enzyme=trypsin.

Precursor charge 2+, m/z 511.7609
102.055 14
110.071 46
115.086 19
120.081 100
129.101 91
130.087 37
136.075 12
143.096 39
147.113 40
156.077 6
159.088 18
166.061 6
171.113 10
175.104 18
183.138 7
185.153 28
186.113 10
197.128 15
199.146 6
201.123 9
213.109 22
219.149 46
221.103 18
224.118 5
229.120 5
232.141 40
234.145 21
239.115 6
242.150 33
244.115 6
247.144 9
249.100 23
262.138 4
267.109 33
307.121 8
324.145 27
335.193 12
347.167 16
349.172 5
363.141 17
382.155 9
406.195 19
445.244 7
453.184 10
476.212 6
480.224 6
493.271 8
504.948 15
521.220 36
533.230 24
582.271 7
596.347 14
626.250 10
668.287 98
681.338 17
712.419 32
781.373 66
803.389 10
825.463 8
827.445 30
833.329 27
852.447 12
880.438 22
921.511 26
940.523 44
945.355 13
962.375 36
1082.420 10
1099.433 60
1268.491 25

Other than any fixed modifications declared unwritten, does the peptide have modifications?
Yes; deamidation on N6.

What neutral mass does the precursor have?
Evaluating 2 × (m/z − 1.00728) gives 1021.507 Da.

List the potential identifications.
{"AAVIFN(+0.98)GSDK": "99%"}

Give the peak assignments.
a_2 (115.086), Imm-F (120.081), y_1-H2O (129.101), y_1-NH3 (130.087), y_1 (147.113), b_3 (242.150), y_2 (262.138), y_3 (349.172), y_4 (406.195), y_5 (521.220), y_6 (668.287), y_7 (781.373), y_8 (880.438)

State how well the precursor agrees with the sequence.
The mass error is -0.8 ppm, as the calculated m/z is 511.7613.

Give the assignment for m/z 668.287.
At m/z 668.287: y_6, corresponding to the last 6 residues (FNGSDK), charge 1+.

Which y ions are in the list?
y1, y2, y3, y4, y5, y6, y7 and y8.

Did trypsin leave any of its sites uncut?
Zero missed sites.